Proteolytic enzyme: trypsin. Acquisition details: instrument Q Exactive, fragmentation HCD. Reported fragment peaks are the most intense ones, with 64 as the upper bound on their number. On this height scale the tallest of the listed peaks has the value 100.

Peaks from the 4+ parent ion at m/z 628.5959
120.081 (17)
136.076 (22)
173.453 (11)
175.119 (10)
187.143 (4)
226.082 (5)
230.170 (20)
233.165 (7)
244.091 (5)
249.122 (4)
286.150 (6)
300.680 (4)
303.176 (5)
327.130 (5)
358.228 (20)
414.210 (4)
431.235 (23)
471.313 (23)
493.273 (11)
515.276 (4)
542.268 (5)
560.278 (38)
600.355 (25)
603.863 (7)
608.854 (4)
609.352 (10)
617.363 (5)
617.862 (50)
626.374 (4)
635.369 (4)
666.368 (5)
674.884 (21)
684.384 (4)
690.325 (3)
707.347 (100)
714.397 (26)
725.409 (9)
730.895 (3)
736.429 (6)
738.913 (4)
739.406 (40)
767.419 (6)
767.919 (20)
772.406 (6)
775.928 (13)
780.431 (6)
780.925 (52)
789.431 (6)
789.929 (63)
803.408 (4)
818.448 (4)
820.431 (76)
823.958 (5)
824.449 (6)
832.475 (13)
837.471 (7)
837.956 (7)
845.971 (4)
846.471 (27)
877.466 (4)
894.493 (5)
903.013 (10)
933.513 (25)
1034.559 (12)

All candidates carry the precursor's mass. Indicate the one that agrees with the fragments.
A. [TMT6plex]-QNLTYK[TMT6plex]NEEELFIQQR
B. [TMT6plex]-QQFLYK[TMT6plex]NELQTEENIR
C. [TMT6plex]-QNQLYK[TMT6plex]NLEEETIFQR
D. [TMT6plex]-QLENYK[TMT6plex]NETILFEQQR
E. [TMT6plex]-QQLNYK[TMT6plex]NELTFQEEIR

[TMT6plex]-QLENYK[TMT6plex]NETILFEQQR (D).

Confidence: firm, 99%
Interpreted peaks: 175.119 is y1, 303.176 is y2, 431.235 is y3, 560.278 is y4, 707.347 is y5, 820.431 is y6, 933.513 is y7, 1034.559 is y8, 358.228 is b1, 471.313 is b2, 600.355 is b3, 714.397 is b4, 877.466 is b5, 617.862 is b6(2+), 674.884 is b7(2+), 739.406 is b8(2+), 789.929 is b9(2+), 846.471 is b10(2+), 903.013 is b11(2+), 286.150 is y2-NH3, 414.210 is y3-NH3, 542.268 is y4-H2O, 690.325 is y5-NH3, 803.408 is y6-NH3, 608.854 is b6-H2O(2+), 609.352 is b6-NH3(2+), 666.368 is b7-NH3(2+), 730.895 is b8-NH3(2+), 780.925 is b9-H2O(2+), 837.471 is b10-H2O(2+), 837.956 is b10-NH3(2+), 894.493 is b11-NH3(2+), 226.082 is int. EN-H2O, 244.091 is int. EN, 635.369 is int. NYK[TMT6plex], 120.081 is immonium F, 136.076 is immonium Y, 230.170 is cleaved tag